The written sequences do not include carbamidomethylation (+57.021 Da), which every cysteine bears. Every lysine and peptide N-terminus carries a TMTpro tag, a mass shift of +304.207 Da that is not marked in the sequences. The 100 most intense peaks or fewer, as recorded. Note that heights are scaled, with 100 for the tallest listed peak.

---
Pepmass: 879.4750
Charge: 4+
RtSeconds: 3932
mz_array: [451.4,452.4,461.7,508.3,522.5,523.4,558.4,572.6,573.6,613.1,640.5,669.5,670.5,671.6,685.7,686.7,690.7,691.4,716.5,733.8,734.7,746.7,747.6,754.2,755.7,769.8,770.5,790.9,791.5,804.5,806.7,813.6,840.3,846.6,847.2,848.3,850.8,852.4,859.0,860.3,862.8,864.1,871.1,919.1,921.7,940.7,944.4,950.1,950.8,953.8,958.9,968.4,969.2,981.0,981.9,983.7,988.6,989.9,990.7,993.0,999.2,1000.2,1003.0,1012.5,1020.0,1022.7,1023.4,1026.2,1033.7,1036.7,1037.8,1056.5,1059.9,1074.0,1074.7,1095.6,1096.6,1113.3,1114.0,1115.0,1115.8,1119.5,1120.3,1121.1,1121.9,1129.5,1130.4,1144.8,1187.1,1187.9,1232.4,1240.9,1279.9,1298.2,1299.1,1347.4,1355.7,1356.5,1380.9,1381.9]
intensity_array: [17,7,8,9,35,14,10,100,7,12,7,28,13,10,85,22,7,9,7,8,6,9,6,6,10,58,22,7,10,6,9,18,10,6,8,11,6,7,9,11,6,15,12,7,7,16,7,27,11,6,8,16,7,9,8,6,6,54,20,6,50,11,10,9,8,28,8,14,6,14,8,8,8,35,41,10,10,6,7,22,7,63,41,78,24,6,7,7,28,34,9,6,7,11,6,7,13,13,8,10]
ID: NYKEPEPAPNSVSITGSVDDHFAK (high, 99%)
Precursor error: +4.2 ppm
Explained intensity: 35%
Cleavages seen: 12 of 23
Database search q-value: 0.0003
Protein: Transcription cofactor vestigial-like protein 4 (VGLL4, Q14135)
Order taken from the database: N1-E4, P5-E6, P7-A8, P9-V12, S13-I14, G16-V18
Peak assignments: 572.6 b4++ | 685.7 b6++ | 769.8 b8++ | 989.9 y16++ | 522.5 y2 | 1074.0 y18++ | 1187.1 y20++ | 669.5 y3 | 451.4 y1 | 968.4 b12++ | 1036.7 y6 | 523.4 y2 13C | 670.5 y3 13C | 1298.2 b19++ | 806.7 y4 | 1037.8 y6 13C | 1380.9 y10 | 1279.9 y9 | 790.9 y12++ | 640.5 y9++ | 921.7 y5 | 452.4 y1 13C

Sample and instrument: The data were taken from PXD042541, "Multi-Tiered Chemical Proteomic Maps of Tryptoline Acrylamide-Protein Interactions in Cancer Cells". Sample from Homo sapiens. Recorded for this sample: strain: Ramos; material: cells. Digest: trypsin. Fragmentation technique: CID. The fragment scans are low resolution (about ±0.5 m/z).